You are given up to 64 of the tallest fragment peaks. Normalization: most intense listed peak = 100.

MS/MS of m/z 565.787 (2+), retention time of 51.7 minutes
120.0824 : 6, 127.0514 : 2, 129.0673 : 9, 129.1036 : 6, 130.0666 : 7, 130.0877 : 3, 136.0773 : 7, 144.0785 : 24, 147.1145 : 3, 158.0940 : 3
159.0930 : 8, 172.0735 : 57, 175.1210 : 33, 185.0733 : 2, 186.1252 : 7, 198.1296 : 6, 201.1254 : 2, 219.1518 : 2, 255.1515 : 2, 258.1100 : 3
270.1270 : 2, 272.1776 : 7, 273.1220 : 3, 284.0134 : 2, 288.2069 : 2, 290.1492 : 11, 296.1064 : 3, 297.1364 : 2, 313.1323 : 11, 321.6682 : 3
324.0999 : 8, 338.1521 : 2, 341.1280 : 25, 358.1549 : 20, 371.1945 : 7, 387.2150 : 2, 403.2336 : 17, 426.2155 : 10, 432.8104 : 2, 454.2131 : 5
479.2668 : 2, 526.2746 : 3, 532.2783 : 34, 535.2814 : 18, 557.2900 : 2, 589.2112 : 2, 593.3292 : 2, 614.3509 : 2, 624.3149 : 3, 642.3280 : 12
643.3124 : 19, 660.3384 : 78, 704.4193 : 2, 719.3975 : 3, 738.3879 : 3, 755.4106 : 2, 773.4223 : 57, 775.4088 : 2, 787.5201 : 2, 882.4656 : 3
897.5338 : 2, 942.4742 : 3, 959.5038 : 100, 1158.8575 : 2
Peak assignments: y1 = 175.1210, y2 = 290.1492, y3 = 403.2336, y4 = 532.2783, y5 = 660.3384, y6 = 773.4223, y6 2+ = 387.2150, y7 = 959.5038, b1 = 172.0735, b2 = 358.1549, y1-NH3 = 158.0940, y2-NH3 = 273.1220, y5-H2O = 642.3280, y5-NH3 = 643.3124, y5-H2O 2+ = 321.6682, y6-H2O = 755.4106, y7-NH3 = 942.4742, b2-NH3 = 341.1280, b3-NH3 = 454.2131, a1 = 144.0785, internal-QE = 258.1100, internal-LQE = 371.1945, imm. W = 159.0930
First choice: [Carbamyl]-QWLQEIDR, almost certain
PTMs: carbamylation on the N-terminus
Molecular formula: C49H75N15O16
Theoretical neutral mass: 1129.5516 Da
Explained intensity: 76%
Backbone bonds with an ion: 7 of 7

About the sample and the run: The sample was taken from Homo sapiens. The sample was digested using trypsin. Acquired with HCD fragmentation.